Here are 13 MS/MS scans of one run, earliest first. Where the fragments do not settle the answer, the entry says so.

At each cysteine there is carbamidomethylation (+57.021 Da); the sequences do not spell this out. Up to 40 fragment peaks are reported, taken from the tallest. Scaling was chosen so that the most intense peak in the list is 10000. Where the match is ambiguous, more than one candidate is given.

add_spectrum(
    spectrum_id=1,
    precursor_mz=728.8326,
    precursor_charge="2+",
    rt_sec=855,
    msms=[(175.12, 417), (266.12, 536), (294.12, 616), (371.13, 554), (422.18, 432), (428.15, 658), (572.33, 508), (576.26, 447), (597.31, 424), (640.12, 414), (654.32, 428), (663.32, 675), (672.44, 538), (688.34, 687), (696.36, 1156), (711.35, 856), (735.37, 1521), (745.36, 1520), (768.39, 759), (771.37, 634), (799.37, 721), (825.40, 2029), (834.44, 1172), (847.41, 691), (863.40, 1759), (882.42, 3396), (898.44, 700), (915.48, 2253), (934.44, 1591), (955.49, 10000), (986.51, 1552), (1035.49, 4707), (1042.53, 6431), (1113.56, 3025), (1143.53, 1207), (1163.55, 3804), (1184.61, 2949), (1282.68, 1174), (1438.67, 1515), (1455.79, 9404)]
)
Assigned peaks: y10 1035.49 | y11 1163.55 | y8 863.40 | y9 934.44 | y6 663.32 | b3 294.12 | a3 266.12 | b6-H2O 576.26 | b4 422.18 | y1 175.12
Interpretation: (+27.99)-AGHQTAAESWGTGR
Certainty: 35%

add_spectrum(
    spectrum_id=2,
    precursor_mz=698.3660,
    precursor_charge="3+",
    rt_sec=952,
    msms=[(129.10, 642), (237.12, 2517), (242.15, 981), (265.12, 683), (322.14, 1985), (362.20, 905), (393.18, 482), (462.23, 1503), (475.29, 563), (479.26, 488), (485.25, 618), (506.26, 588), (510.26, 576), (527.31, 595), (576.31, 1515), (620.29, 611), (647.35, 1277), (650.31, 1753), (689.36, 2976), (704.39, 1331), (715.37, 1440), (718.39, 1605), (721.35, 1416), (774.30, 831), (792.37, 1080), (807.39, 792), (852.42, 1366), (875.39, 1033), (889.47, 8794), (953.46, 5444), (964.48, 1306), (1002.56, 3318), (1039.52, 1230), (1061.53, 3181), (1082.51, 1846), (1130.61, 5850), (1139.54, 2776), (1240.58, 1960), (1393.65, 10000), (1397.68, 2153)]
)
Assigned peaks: y13 1061.53 | y8 650.31 | y9 721.35 | y12 964.48 | b3 242.15 | y4 362.20 | y1-H2O 129.10 | y6 506.26
Interpretation: AAVAPPAPAAAAAPTAAAGSGSAGSK selected as M+2
Certainty: 90%
Modifications: none; Intensity explained: 13%; Order not shown by the fragments: A1-V3, A4-A13, T15-A17, G19-S20, G21-S22, A23-K26

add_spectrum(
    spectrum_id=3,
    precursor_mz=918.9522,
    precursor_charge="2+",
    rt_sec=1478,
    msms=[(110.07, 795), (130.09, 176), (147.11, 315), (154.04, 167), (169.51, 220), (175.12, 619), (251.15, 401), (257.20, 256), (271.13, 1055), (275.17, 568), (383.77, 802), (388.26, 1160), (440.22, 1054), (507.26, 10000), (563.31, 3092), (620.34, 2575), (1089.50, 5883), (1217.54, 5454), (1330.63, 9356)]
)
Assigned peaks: b4 507.26 | y11 1089.50 | b5 620.34 | y4 388.26 | b2 271.13 | imm H 110.07 | y3 275.17 | int. HI 251.15 | y1 147.11 | y1-NH3 130.09
Interpretation: (+27.99)-EIVHIQGGQCGNQIGAK
Certainty: 40%

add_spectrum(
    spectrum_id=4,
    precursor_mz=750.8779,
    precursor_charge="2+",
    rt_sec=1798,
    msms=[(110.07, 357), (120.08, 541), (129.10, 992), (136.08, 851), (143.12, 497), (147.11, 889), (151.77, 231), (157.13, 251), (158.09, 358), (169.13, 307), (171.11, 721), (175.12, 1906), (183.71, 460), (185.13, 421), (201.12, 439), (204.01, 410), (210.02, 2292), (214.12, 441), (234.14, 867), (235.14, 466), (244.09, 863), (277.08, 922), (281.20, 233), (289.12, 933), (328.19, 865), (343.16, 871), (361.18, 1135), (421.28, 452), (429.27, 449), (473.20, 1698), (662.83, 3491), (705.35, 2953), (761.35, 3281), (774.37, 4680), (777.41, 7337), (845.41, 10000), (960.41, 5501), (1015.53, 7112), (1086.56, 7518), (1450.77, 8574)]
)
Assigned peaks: y9 845.41 | y12 1086.56 | y11 1015.53 | y8 774.37 | y1 175.12 | y4-NH3 473.20 | y3 361.18 | b4 343.16 | int. AV 171.11 | int. AV-CO 143.12 | int. AAA 214.12 | y1-NH3 158.09
Interpretation: AEAAAAAVAAAAAEGER selected as M+1
Certainty: 65%

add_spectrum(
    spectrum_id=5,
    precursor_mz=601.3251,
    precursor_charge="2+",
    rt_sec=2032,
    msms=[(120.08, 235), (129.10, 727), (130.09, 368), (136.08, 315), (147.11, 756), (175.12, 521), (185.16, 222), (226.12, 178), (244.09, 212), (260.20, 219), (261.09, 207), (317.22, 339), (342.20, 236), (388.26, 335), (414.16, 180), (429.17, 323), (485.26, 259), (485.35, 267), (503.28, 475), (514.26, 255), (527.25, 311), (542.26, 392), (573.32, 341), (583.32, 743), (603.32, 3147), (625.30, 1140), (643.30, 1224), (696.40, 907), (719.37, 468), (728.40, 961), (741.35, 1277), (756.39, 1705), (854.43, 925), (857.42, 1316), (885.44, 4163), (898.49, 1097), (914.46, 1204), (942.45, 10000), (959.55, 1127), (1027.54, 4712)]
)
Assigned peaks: b8 942.45 | b7 885.44 | b6 756.39 | b5 643.30 | a8 914.46 | b5-H2O 625.30 | a6 728.40 | y1 147.11 | y1-H2O 129.10 | b4 542.26 | y1-NH3 130.09 | y3 317.22 | b3 429.17 | a4 514.26 | y2 260.20
Interpretation: (+27.99)-RDELTLEGIK
Certainty: 75%

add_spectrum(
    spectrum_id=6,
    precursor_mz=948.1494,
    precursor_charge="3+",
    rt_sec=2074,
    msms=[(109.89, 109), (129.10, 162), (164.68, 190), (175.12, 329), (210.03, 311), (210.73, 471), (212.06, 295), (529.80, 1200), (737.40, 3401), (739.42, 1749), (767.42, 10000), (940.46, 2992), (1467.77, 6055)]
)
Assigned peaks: b8 767.42 | y7 737.40 | y19²⁺ 940.46 | b11²⁺ 529.80 | y1 175.12
Interpretation: RQTAAPAAPPPPPPAAPADVDDGFVASTR selected as M+2
Certainty: 60%

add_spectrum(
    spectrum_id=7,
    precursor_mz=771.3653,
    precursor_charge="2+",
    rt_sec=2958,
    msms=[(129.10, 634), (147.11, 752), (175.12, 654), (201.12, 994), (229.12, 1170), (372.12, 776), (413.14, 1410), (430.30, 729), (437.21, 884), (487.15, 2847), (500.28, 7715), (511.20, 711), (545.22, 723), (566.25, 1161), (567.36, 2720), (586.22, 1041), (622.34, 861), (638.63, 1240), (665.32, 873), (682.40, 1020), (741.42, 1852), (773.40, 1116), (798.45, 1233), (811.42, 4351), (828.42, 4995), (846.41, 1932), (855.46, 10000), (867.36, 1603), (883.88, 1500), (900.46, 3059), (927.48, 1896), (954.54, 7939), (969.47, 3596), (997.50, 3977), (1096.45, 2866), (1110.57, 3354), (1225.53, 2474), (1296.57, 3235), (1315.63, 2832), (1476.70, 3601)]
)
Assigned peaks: y7 811.42 | y8 997.50 | b11 1296.57 | y5 567.36 | b10 1225.53 | b2 229.12 | y6 682.40 | a2 201.12 | y1 147.11 | y4 430.30 | b5 545.22 | y1-H2O 129.10
Interpretation: (+27.99)-SISNDWEDHLAVK
Certainty: 85%
Modifications: formylation on the N-terminus; Intensity explained: 24%; Order not shown by the fragments: S1-I2, S3-D5

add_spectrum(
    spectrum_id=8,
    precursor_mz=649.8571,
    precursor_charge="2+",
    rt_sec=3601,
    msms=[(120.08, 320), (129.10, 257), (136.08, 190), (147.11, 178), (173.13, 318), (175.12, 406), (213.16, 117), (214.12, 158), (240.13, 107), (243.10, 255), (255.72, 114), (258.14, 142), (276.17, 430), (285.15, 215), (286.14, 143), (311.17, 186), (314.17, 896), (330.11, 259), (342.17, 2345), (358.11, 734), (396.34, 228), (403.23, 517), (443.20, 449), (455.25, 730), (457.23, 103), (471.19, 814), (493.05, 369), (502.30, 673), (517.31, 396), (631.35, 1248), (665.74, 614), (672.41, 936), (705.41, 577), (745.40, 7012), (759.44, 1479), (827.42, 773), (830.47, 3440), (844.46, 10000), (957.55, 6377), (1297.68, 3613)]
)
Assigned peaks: y8 844.46 | y7 745.40 | y9 957.55 | b3 342.17 | y6 631.35 | a3 314.17 | b4 455.25 | y2 276.17 | y1 175.12 | y5 517.31 | b2 243.10 | int. VN 214.12 | int. VL 213.16
Interpretation: (+27.99)-VDVLVNNAGITR
Certainty: 85%
Modifications: formylation on the N-terminus; Intensity explained: 63%; Order not shown by the fragments: V1-D2, A8-I10

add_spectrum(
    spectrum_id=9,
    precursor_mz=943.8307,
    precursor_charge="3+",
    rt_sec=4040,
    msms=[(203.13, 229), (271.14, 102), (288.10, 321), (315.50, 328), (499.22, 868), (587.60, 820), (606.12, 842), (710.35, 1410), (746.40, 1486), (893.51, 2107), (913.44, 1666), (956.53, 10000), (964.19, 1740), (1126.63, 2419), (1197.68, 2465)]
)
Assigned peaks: y9 956.53 | y12 1197.68 | y11 1126.63 | y7 746.40 | b8 710.35 | b3 271.14
Interpretation: AQAEAPAAPAADTPGGAALAVAPLGPQFAAR selected as M+1
Certainty: 60%

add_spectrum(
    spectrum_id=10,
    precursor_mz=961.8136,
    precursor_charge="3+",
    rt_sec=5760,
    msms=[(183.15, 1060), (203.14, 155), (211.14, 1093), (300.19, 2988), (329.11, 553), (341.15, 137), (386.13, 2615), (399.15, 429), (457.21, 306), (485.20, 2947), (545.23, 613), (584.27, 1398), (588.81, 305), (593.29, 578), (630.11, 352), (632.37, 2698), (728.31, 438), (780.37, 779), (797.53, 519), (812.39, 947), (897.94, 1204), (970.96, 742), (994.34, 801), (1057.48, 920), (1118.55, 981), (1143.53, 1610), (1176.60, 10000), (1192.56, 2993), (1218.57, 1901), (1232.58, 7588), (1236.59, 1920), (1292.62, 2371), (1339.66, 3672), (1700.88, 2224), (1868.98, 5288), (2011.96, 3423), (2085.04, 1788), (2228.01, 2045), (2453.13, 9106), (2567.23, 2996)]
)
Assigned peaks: b24-H2O 2453.13 | b12 1232.58 | b19 2011.96 | b25-NH3 2567.23 | b23²⁺ 1192.56 | y3 300.19 | b25²⁺ 1292.62 | b21 2228.01 | int. PL 211.14 | int. PL-CO 183.15 | b18²⁺ 970.96 | b6-NH3 593.29 | y2 203.14
Interpretation: GPLDNLADHLADPNHVNFATN(+0.98)GVSIPIA
Certainty: 75%

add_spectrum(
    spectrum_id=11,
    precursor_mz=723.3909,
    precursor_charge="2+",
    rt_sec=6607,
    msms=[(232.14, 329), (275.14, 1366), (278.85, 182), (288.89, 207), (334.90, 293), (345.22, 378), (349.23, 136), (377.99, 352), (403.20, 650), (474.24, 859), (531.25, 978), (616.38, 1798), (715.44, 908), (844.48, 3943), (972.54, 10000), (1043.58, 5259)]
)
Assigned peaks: y10 972.54 | y11 1043.58 | y8 844.48 | y6 616.38 | b2 275.14 | b5 531.25 | y7 715.44 | b4 474.24 | b3 403.20 | y3 345.22 | y2 232.14
Interpretation: (+27.99)-FVQAGAEVSALLGR
Certainty: 85%
Modifications: formylation on the N-terminus; Intensity explained: 96%; Order not shown by the fragments: F1-V2, S9-L11, G13-R14

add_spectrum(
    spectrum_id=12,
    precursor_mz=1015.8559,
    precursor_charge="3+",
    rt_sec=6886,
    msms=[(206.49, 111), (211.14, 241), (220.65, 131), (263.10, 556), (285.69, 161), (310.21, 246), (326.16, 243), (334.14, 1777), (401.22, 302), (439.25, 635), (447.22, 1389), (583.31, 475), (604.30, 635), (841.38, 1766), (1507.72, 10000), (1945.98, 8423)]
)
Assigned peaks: y13 1507.72 | y17 1945.98 | b3 334.14 | y7 841.38 | b4 447.22 | int. PIVE 439.25 | b2 263.10 | int. LVP 310.21 | int. PI 211.14
Interpretation: (+27.99)-YAAIAQNAGLVPIVEPEVLLDGEHDIDR
Certainty: 40%

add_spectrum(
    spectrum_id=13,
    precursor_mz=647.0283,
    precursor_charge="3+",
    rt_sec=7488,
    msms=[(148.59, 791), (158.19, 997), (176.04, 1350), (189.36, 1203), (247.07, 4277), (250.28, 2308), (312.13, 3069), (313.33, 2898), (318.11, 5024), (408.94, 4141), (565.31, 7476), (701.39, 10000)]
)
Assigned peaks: y7 701.39 | b3 318.11 | b2 247.07 | b1 176.04
Interpretation: (+27.99)-M(+15.99)AAVAPNLTILVGELVGAR
Certainty: 40%

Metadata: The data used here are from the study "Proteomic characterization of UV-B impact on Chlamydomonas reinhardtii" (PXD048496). Biological source: Chlamydomonas reinhardtii. Experimental condition: material: cells, membrane-enriched pellet; treatment: UV-B; time: 16 h; medium: High Salt Medium. Digest: trypsin. Data were collected on Q Exactive HF.